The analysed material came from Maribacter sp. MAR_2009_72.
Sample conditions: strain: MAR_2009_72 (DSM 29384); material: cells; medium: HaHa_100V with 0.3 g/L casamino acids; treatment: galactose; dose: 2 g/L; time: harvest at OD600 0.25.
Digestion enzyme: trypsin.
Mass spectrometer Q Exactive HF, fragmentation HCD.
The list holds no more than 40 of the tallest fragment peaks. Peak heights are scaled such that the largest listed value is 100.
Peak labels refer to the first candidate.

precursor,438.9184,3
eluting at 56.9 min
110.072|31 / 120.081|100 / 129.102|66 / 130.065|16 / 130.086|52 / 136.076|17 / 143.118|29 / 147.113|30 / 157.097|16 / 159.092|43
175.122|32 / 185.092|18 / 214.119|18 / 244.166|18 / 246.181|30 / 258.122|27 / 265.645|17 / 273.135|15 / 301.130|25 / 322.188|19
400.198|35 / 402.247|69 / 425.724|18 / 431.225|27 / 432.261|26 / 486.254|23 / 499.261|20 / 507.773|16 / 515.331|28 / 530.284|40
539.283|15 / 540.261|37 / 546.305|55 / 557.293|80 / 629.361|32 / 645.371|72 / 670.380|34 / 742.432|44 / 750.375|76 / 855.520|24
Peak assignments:
175.12 y1 +R
322.19 y2 +F
530.28 y4 +HA
265.65 y4^2+
742.43 y6 +LV
855.52 y7 +I
185.09 b2-18
110.07 immonium H
120.08 immonium F
159.09 immonium W
Top candidate: TTAWILVHAFR
Match confidence: probable, 90%
Next best: -
PTMs: none | Chemical formula: C63H95N17O14 | Monoisotopic mass: 1313.7244 Da | Explained intensity: 26% | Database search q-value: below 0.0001
Apparently also in the isolation window: KELDALVNWVK, 3+, precursor 438.92. Ions: y1 147.11, y2 246.18, y3 432.26, b4 486.25, y4 546.31, b5 557.29, y5 645.37, b6 670.38